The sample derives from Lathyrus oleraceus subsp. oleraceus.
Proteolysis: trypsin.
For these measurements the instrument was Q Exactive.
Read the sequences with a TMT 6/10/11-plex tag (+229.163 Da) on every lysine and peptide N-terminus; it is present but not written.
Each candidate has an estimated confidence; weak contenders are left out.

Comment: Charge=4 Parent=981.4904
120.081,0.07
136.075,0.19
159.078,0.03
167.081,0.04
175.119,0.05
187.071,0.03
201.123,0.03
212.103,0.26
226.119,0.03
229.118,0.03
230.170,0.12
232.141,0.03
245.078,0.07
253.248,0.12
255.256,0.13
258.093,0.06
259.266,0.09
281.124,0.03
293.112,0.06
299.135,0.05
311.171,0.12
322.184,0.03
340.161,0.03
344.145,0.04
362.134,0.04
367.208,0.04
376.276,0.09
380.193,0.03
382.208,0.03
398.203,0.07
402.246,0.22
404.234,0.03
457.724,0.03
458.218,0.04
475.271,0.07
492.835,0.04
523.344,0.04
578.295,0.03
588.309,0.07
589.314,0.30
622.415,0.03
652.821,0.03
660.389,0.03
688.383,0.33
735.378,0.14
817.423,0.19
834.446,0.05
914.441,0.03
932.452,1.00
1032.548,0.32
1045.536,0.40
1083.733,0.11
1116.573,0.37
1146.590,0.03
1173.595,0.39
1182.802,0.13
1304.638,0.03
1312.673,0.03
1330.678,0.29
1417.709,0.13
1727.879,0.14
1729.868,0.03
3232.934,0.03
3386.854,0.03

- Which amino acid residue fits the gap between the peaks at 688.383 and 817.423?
  The step is 129.040; glutamate (E) has residue mass 129.043 and matches it.

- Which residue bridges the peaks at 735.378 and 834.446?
  A difference of 99.068 is observed; it matches valine (V), residue mass 99.068.

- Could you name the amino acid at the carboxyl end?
  Arginine (R)

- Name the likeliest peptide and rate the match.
  SSANVEDLAGMSAAGLYESIPNVSPSNPTVFADAVGR (very high, 99%)

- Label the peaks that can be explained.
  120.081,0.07 immonium F
136.075,0.19 immonium Y
159.078,0.03 int SA
167.081,0.04 unassigned
175.119,0.05 y(1)+
187.071,0.03 int AD
201.123,0.03 int SI
212.103,0.26 int PN
226.119,0.03 unassigned
229.118,0.03 int VE
230.170,0.12 whole tag
232.141,0.03 y(2)+
245.078,0.07 int ED
253.248,0.12 unassigned
255.256,0.13 unassigned
258.093,0.06 unassigned
259.266,0.09 unassigned
281.124,0.03 int PSN-H2O
293.112,0.06 int YE
299.135,0.05 int PSN
311.171,0.12 int PNV
322.184,0.03 unassigned
340.161,0.03 unassigned
344.145,0.04 int VED
362.134,0.04 unassigned
367.208,0.04 unassigned
376.276,0.09 unassigned
380.193,0.03 unassigned
382.208,0.03 unassigned
398.203,0.07 int PNVS
402.246,0.22 y(4)+
404.234,0.03 b(2)+
457.724,0.03 unassigned
458.218,0.04 unassigned
475.271,0.07 b(3)+
492.835,0.04 unassigned
523.344,0.04 unassigned
578.295,0.03 unassigned
588.309,0.07 y(6)+
589.314,0.30 b(4)+
622.415,0.03 unassigned
652.821,0.03 unassigned
660.389,0.03 a(5)+
688.383,0.33 b(5)+
735.378,0.14 y(7)+
817.423,0.19 b(6)+
834.446,0.05 y(8)+
914.441,0.03 b(7)-H2O+
932.452,1.00 b(7)+
1032.548,0.32 y(10)+
1045.536,0.40 b(8)+
1083.733,0.11 unassigned
1116.573,0.37 b(9)+
1146.590,0.03 y(11)+
1173.595,0.39 b(10)+
1182.802,0.13 unassigned
1304.638,0.03 b(11)+
1312.673,0.03 y(13)-H2O+
1330.678,0.29 y(13)+
1417.709,0.13 y(14)+
1727.879,0.14 y(17)+
1729.868,0.03 unassigned
3232.934,0.03 unassigned
3386.854,0.03 unassigned

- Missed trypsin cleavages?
  No.

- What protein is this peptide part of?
  CBM20 domain-containing protein (KIW84_066600, A0A9D4WIK2, Pisum sativum), residues 963 to 999.

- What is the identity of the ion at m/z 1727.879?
  The peak at m/z 1727.879 is the ion y(17)+, which here means the last 17 residues (PNVSPSNPTVFADAVGR), charge 1+.

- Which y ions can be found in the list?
  y1, y2, y4, y6, y7, y8, y10, y11, y13, y14 and y17.